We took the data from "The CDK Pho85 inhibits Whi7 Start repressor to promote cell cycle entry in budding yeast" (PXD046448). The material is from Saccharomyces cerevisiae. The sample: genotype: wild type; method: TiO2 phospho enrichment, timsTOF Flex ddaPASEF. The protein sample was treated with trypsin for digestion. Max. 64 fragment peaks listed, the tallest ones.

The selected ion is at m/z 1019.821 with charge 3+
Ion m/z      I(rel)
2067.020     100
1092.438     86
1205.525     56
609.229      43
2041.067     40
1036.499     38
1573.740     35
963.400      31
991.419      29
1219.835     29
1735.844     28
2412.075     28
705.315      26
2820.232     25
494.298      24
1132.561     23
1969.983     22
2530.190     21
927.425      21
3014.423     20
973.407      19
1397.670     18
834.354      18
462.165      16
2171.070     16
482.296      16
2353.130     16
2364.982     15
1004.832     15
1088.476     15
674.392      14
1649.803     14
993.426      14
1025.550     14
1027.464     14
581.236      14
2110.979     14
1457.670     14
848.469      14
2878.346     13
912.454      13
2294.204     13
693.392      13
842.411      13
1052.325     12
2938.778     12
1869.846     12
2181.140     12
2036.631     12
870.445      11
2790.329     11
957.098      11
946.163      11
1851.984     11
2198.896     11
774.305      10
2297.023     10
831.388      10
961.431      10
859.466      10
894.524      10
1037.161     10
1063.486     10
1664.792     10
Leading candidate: NAEM(ox)FPSPTPPLVSPTAVIEEENDDSVR (prob. 90%)
PTMs: oxidation on M4 | Formula: C131H205N33O49S | Calculated monoisotopic mass: 3056.4285 Da | Share of listed intensity explained: 49% | Cleavages seen: 11 of 27 | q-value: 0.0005 | Protein: Protein SRL3 (SRL3, P36167) | Residues: 92-119 | Species: Saccharomyces cerevisiae | Neutral mass: 3056.441 Da | Order not fixed by the main ion series: N1-M4, P6-T9, P11-V13, P15-V18, N23-R28
Labelled peaks:
b(4): 462.17
internal PTAVI: 482.30
internal PPLVS: 494.30
a(5): 581.24
b(5): 609.23
y(6): 705.32
y(7): 834.35
b(9)-CH4SO: 927.43
y(8): 963.40
b(9)-H2O: 973.41
b(9): 991.42
b(10): 1088.48
y(9): 1092.44
y(10): 1205.53
b(13): 1397.67
y(14): 1573.74
b(16)-H2O: 1664.79
b(17)-H2O: 1735.84
y(18): 1969.98
y(19): 2067.02
b(22): 2353.13